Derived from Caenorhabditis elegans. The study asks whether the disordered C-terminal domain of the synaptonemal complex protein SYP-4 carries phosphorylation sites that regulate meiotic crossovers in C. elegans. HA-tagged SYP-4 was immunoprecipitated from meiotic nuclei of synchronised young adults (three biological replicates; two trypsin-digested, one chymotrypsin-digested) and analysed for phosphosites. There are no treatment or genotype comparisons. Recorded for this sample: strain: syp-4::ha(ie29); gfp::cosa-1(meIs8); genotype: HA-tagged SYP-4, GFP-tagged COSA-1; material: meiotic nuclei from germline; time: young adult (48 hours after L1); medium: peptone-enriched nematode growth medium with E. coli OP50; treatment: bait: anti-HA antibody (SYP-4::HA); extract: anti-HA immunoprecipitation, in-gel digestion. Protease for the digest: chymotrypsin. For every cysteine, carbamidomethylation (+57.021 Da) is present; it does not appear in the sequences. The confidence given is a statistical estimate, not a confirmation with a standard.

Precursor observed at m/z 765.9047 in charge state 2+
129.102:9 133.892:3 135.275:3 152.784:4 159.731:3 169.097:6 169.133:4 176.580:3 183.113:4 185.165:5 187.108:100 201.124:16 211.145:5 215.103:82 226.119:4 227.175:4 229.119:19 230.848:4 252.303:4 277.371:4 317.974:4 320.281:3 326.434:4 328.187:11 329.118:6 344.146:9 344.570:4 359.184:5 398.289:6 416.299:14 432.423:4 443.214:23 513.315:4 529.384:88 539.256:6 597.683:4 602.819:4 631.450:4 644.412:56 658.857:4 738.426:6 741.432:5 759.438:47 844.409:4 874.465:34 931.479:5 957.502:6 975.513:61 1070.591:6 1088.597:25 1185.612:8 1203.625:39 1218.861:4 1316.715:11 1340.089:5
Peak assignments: 416.299 y3 +RKL, 529.384 y4 +I, 644.412 y5 +D, 759.438 y6 +N(deam), 874.465 y7 +D, 975.513 y8 +T, 1088.597 y9 +L, 1203.625 y10 +D, 1316.715 y11 +I, 658.857 y11(2+), 215.103 b2 +DV, 328.187 b3 +I, 443.214 b4 +D, 398.289 y3-H2O, 741.432 y6-H2O, 957.502 y8-H2O, 1070.591 y9-H2O, 1185.612 y10-H2O, 187.108 a2, 201.124 int ID-CO, 229.119 int ID, 344.146 int N(deam)DI, 513.315 int DIRK
Candidates, best first:
* DVIDLTDN(deam)DIRKL (prob. 0.99)
PTMs: deamidation on N8
Chemical formula: C65H111N17O25
Theoretical neutral mass: 1529.7937 Da
Protein's organism: Caenorhabditis elegans
Measured neutral mass: 1529.795 Da